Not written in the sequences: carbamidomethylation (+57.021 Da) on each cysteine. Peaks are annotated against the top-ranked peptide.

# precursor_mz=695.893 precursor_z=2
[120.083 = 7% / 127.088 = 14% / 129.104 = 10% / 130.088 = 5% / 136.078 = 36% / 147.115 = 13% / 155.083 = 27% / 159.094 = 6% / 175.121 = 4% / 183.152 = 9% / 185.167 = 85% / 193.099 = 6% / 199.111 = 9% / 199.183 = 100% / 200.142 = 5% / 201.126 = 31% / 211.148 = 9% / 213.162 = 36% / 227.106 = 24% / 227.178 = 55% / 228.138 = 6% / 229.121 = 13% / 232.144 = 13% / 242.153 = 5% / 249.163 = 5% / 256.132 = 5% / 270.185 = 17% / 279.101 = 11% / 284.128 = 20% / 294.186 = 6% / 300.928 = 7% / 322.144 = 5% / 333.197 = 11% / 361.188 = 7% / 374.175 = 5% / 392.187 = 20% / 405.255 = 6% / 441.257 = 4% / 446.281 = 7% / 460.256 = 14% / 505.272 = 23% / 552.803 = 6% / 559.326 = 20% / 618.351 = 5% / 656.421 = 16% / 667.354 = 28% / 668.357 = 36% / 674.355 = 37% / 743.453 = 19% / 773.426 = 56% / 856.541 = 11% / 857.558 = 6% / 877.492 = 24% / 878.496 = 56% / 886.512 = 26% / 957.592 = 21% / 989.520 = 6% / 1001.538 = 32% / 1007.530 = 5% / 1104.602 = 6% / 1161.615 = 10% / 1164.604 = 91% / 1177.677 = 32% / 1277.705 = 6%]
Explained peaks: 175.121 = y1 +R, 232.144 = y2 +G, 361.188 = y3 +E, 460.256 = y4 +V, 559.326 = y5 +V, 674.355 = y6 +D, 773.426 = y7 +V, 886.512 = y8 +I, 1001.538 = y9 +D, 1164.604 = y10 +Y, 227.178 = b2 +II, 505.272 = b4 +YD, 618.351 = b5 +I, 199.183 = a2, 201.126 = internal DI-CO, 229.121 = internal DI, 279.101 = internal YD, 392.187 = internal IYD, 136.078 = immonium Y
Peptide: IIYDIVDVVEGR (very high, 99%)
Modifications: none
Chemical formula: C63H103N15O20
Theoretical neutral mass: 1389.7504 Da
Explained intensity: 47%
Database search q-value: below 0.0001
Source protein: Septum site-determining protein MinD (minD, A0A2R8A131)
Taxon: Carnobacterium divergens
Likely also present: LVGYTISPILWK (2+), giving 147.115 = y1, 213.162 = b2, 270.185 = b3, 333.197 = y2, 446.281 = y3, 656.421 = y5, 743.453 = y6, 856.541 = y7, 957.592 = y8, 1177.677 = y10

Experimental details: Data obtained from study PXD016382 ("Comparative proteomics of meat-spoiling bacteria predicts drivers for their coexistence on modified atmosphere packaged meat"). Sample conditions: material: bacterial cells; medium: meat simulation medium; time: exponential growth phase. The proteins were cleaved with trypsin. MS instrument: Q Exactive HF-X | fragmentation: HCD.